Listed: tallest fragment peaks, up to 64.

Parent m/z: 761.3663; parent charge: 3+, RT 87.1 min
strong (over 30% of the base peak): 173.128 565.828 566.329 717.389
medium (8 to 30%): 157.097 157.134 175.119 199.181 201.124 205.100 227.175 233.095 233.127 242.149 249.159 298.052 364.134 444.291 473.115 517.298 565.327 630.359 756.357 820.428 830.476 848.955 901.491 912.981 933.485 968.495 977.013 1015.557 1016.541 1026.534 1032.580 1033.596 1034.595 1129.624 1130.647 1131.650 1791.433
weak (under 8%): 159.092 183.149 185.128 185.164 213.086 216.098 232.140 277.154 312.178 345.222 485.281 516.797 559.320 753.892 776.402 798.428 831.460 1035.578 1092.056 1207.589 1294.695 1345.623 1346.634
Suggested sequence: TMMACGGSIQTSVNALSADVLGR
Posterior probability: 0.99
Modified residues: none
Formula: C92H160N28O33S3
Error: -4.1 ppm
Explained intensity: 21%
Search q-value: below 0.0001
Measured neutral mass: 2281.077 Da
Assignments: y1 = 175.12; a2 = 205.10; y2 = 232.14; b2 = 233.10; y3 = 345.22; b3 = 364.13; y4 = 444.29; y5 = 559.32; y6 = 630.36; y7 = 717.39; y8 = 830.48; y10 = 1015.56

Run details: Sampled organism(s): Homo sapiens. Enzyme: trypsin. The spectra come from Q Exactive HF-X, and fragmentation was by HCD.